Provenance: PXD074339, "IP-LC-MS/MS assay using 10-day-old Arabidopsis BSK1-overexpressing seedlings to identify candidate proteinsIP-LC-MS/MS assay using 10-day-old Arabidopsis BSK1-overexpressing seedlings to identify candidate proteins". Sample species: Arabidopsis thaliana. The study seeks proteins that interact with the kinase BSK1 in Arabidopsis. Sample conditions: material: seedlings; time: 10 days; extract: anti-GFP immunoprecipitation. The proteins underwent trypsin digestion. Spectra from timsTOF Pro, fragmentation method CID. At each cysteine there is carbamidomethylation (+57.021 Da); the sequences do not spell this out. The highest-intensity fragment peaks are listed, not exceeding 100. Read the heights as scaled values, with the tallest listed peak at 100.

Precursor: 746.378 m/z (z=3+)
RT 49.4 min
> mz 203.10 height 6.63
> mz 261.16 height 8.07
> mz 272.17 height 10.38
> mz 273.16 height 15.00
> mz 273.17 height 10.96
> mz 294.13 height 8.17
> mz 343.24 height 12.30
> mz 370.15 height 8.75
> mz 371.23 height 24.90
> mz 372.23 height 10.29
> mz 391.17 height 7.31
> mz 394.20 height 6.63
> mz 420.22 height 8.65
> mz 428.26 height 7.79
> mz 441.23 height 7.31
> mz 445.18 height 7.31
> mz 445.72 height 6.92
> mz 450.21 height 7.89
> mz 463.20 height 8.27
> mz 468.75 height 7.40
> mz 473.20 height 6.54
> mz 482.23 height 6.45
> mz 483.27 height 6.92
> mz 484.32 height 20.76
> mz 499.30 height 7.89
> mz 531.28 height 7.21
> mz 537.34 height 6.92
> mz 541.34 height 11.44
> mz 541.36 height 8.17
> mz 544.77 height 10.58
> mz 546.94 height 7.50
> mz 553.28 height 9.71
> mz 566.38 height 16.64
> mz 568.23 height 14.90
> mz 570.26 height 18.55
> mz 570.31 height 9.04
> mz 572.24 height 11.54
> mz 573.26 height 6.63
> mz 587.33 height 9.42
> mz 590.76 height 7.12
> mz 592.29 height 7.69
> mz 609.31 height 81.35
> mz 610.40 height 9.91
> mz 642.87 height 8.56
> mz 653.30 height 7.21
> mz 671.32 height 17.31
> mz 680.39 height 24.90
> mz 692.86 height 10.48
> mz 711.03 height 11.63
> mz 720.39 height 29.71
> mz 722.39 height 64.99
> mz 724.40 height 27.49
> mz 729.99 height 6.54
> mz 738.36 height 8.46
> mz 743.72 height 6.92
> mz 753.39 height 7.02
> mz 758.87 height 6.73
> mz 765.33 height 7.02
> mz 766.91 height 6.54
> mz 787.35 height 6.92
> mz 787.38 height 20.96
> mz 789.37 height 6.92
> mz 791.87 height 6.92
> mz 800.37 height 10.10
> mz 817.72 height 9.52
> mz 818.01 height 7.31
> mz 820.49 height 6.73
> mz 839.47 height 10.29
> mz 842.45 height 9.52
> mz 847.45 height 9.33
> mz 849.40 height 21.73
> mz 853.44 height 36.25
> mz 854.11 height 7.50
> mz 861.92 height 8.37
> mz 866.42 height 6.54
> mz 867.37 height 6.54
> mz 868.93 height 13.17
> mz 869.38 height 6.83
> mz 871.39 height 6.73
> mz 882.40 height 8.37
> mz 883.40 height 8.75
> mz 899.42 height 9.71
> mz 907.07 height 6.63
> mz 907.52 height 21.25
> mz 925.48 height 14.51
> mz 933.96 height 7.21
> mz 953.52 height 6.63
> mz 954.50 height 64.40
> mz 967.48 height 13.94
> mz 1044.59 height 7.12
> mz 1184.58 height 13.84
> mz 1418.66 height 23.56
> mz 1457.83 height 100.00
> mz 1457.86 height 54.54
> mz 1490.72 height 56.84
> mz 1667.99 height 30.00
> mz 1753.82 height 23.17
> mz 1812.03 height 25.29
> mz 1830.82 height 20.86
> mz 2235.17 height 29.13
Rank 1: TVAVIGPNSDVTETMIGNYAGK
How sure: 90%
Molecular formula: C96H157N25O34S
Theoretical neutral mass: 2236.1045 Da
Share of listed intensity explained: 27%
Backbone bonds with an ion: 11 of 21
Neutral mass: 2236.112 Da
Order not fixed by the main ion series: T1-A3, N8-S9, T12-T14, G17-K22
Fragment assignments: y6 609.31 | y7 722.39 | b10 954.50 | y8 853.44 | b4 371.23 | y17 1753.82 | b5 484.32 | y11 1184.58 | a4 343.24 | b6 541.34 | b3 272.17 | b9 839.47 | y15++ 800.37 | y6-NH3 592.29 | y9-H2O++ 468.75 | y18++ 933.96 | y15-NH3++ 791.87